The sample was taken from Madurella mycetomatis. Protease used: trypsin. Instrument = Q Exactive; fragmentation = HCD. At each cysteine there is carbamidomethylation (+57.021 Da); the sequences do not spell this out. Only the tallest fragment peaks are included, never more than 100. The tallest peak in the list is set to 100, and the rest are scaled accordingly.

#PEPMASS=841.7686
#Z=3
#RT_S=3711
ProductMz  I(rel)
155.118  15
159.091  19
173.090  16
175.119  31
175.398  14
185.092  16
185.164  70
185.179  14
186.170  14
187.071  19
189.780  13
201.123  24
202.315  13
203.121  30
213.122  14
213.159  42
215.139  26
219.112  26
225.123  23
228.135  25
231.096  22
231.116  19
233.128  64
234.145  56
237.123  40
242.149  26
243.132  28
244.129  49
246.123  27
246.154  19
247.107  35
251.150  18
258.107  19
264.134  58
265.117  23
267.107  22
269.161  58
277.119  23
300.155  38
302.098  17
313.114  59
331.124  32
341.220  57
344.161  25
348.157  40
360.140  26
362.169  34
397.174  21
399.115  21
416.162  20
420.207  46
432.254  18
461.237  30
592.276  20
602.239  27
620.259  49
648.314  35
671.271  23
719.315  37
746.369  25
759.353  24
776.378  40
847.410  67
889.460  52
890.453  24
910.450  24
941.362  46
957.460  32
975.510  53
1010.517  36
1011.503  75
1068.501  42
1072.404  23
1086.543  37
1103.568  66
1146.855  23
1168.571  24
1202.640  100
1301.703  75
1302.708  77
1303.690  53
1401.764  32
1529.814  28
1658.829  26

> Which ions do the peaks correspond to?
175.119 y1; 246.154 y2; 746.369 y6; 847.410 y7; 975.510 y8; 1103.568 y9; 1202.640 y10; 1301.703 y11; 1529.814 y13; 1658.829 y14; 1010.517 y17(2+); 213.159 b2; 341.220 b3; 889.460 b15(2+); 300.155 y5-H2O(2+); 1086.543 y9-NH3; 185.164 a2; 344.161 int. PYT-H2O; 360.140 int. TEE; 362.169 int. PYT; 620.259 int. PYTEE; 1302.708 y11 13C

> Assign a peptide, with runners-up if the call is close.
IVQYPYTEEVVVQKTEEELAR 0.99

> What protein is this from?
Actin-like protein arp5 (MMYC01_204811, A0A175W782), residues 293 to 313.

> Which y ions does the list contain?
y1, y2, y6, y7, y8, y9, y10, y11, y13, y14 and y17.

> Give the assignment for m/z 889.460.
The peak at m/z 889.460 is the ion b15(2+), which here means the first 15 residues (IVQYPYTEEVVVQKT), charge 2+.